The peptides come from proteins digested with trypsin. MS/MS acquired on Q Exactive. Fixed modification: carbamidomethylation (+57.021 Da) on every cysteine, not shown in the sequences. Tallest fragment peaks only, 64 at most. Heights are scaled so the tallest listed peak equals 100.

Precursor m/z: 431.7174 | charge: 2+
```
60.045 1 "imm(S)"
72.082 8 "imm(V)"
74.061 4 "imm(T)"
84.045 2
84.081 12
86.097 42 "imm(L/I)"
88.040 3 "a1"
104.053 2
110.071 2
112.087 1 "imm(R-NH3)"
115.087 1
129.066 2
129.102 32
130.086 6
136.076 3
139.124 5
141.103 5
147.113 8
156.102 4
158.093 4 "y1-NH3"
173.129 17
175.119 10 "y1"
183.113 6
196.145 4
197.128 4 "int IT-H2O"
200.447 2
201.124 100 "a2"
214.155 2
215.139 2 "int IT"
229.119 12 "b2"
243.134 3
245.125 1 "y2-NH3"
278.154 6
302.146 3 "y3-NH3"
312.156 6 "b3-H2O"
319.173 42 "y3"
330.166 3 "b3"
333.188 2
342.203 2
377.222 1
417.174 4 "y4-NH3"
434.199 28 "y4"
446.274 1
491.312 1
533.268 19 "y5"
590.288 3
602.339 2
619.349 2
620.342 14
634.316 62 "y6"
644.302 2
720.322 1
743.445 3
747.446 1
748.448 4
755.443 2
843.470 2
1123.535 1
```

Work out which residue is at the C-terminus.
Arginine, symbol R.

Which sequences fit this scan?
#1 DITVDGSR (99%)

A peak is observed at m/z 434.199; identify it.
Ion: y4. m/z: 434.199. Corresponds to the last 4 residues (DGSR), charge 1+.

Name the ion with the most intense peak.
m/z: 201.124 | Ion: a2 | Description: the first 2 residues (DI), charge 1+, minus CO